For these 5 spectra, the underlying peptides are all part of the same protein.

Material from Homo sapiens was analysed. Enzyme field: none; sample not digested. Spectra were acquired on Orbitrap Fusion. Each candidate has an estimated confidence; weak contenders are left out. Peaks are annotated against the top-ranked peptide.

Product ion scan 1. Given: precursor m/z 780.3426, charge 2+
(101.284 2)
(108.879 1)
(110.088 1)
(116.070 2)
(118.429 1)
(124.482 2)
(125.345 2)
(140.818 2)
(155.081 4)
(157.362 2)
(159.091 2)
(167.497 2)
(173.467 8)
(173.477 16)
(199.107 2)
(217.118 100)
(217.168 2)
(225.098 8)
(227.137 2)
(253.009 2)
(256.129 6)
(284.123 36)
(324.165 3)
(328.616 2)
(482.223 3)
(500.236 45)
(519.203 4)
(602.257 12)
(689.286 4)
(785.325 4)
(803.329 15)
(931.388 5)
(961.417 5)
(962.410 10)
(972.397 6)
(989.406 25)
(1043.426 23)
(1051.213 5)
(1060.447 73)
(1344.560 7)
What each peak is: y2 +PT = 217.118; y5 +PGE = 500.236; b2 +SH = 225.098; b3 +V = 324.165; b5 +DY = 602.257; b6 +S = 689.286; b7 +N = 803.329; b8 +W = 989.406; b9 +A = 1060.447; y2-H2O = 199.107; y5-H2O = 482.223; b7-H2O = 785.325; b9-NH3 = 1043.426; a8 = 961.417; int(PG) = 155.081; int(PGE) = 284.123; imm. W = 159.091
Match: SHVDYSNWAPGEPT
ID confidence: 0.99
Alternatives: n/a

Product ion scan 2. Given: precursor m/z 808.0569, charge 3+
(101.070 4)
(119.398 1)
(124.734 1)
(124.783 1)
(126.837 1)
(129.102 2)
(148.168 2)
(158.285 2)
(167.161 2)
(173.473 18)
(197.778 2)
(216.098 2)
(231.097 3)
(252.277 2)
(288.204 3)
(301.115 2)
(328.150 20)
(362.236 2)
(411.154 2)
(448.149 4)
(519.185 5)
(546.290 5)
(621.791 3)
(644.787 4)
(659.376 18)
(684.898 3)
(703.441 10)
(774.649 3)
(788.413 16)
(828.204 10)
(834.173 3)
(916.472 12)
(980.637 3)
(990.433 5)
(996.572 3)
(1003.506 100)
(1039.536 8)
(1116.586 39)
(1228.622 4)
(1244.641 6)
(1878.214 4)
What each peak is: y2 +LR = 288.204; y4 +EE = 546.290; y5 +L = 659.376; y6 +E = 788.413; y7 +Q = 916.472; y8 +S = 1003.506; y9 +I = 1116.586; y10 +Q = 1244.641; b3 +GDQ = 301.115; b4 +M(+15.99) = 448.149; b5 +A = 519.185; b9 = 990.433; b12-H2O^2 = 644.787; int(SQ) = 216.098; imm. Q = 101.070
Match: GDQM(+15.99)AQKSQSTQISQELEELR
ID confidence: 0.99
Alternatives: n/a

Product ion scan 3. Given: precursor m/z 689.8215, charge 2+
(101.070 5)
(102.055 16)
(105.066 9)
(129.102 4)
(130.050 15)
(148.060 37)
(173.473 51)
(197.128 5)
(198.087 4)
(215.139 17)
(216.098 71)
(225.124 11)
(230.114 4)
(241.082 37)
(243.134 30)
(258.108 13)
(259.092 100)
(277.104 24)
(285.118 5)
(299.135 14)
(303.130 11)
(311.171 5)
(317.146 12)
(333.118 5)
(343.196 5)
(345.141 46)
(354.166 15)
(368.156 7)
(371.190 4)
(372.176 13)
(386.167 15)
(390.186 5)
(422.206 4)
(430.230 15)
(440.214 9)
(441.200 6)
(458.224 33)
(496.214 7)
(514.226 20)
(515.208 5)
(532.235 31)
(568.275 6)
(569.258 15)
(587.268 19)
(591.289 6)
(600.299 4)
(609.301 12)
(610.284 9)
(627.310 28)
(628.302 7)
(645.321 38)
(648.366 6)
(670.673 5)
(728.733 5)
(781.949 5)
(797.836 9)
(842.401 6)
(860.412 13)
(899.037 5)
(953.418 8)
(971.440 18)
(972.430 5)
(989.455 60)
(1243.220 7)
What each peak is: y1 +E = 148.060; y2 +E = 277.104; y3 +L = 390.186; b2 +SQ = 216.098; b3 +S = 303.130; b5 +TQ = 532.235; b6 +I = 645.321; b8 +SQ = 860.412; b9 +E = 989.455; y1-H2O = 130.050; y2-H2O = 259.092; y3-H2O = 372.176; b2-H2O = 198.087; b3-H2O = 285.118; b4-H2O = 386.167; b5-H2O = 514.226; b5-NH3 = 515.208; b6-H2O = 627.310; b8-H2O = 842.401; b9-H2O = 971.440; b9-NH3 = 972.430; int(EL-CO) = 215.139; int(EL-H2O) = 225.124; int(TQ) = 230.114; int(EL) = 243.134; int(QE) = 258.108; int(QST-H2O) = 299.135; int(QST) = 317.146; int(TQI) = 343.196; int(SQE) = 345.141; int(QEL) = 371.190; int(STQI) = 430.230; int(ISQE) = 458.224; imm. Q = 101.070; imm. E = 102.055
Match: SQSTQISQELEE
ID confidence: 0.99
Alternatives: n/a

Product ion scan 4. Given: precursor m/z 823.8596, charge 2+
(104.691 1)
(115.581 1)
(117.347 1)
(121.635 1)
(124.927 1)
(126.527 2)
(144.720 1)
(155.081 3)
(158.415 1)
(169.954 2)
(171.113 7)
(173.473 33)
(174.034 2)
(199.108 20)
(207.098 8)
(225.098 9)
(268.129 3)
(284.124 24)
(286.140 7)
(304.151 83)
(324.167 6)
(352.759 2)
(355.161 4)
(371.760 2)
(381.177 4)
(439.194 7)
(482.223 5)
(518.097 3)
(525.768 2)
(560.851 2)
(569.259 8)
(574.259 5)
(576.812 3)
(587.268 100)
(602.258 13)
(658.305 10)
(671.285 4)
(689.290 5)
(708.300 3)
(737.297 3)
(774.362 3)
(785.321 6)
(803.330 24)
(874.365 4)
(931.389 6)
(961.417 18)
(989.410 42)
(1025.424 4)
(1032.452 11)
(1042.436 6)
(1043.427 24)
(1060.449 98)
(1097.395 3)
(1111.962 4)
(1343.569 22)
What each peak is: y2 +TS = 207.098; y3 +P = 304.151; y6 +PGE = 587.268; y7 +A = 658.305; b2 +SH = 225.098; b3 +V = 324.167; b4 +D = 439.194; b5 +Y = 602.258; b6 +S = 689.290; b7 +N = 803.330; b8 +W = 989.410; b9 +A = 1060.449; b12 +PGE = 1343.569; y3-H2O = 286.140; y6-H2O = 569.259; b6-H2O = 671.285; b7-H2O = 785.321; b9-H2O = 1042.436; b9-NH3 = 1043.427; a5 = 574.259; a8 = 961.417; a9 = 1032.452; int(PG) = 155.081; int(PT-CO) = 171.113; int(PT) = 199.108; int(PGE) = 284.124; int(APGE) = 355.161; int(PGEP) = 381.177; int(PGEPT) = 482.223
Match: SHVDYSNWAPGEPTS
ID confidence: 0.99
Alternatives: n/a

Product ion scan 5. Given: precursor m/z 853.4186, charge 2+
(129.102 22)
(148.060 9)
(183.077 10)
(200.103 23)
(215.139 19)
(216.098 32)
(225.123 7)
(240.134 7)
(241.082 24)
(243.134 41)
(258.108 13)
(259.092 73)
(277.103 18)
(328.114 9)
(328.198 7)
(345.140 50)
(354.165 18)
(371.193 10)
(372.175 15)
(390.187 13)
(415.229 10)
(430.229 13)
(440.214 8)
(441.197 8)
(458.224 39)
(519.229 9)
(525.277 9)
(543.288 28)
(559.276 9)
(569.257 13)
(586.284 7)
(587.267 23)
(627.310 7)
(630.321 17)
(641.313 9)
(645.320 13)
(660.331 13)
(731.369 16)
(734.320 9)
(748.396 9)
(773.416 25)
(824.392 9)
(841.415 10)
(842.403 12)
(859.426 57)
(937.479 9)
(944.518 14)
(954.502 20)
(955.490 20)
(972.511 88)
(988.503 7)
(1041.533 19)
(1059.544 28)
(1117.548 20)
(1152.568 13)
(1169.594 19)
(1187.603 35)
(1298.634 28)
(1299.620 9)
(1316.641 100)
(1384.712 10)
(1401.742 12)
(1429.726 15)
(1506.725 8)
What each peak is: y1 +E = 148.060; y2 +E = 277.103; y3 +L = 390.187; y4 +E = 519.229; y6 +SQ = 734.320; y13 = 1506.725; b2 +AQ = 200.103; b3 +K = 328.198; b4 +S = 415.229; b5 +Q = 543.288; b6 +S = 630.321; b7 +T = 731.369; b8 +Q = 859.426; b9 +I = 972.511; b10 +S = 1059.544; b11 +Q = 1187.603; b12 +E = 1316.641; b13 +L = 1429.726; y2-H2O = 259.092; y3-H2O = 372.175; b2-NH3 = 183.077; b5-H2O = 525.277; b8-H2O = 841.415; b8-NH3 = 842.403; b9-H2O = 954.502; b9-NH3 = 955.490; b10-H2O = 1041.533; b11-H2O = 1169.594; b12-H2O = 1298.634; b12-NH3 = 1299.620; a9 = 944.518; int(EL-CO) = 215.139; int(SQ) = 216.098; int(EL-H2O) = 225.123; int(EL) = 243.134; int(QE) = 258.108; int(SQE) = 345.140; int(QEL) = 371.193; int(STQI) = 430.229; int(ISQE) = 458.224
Match: AQKSQSTQISQELEE
ID confidence: 0.99
Alternatives: n/a

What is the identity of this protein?
Low affinity immunoglobulin epsilon Fc receptor (FCER2, P06734).

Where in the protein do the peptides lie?
GDQMAQKSQSTQISQELEELR (76-96), AQKSQSTQISQELEE (80-94), SQSTQISQELEE (83-94), SHVDYSNWAPGEPT (238-251), SHVDYSNWAPGEPTS (238-252).

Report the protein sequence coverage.
Sequence coverage is 11% (36 of 321 residues).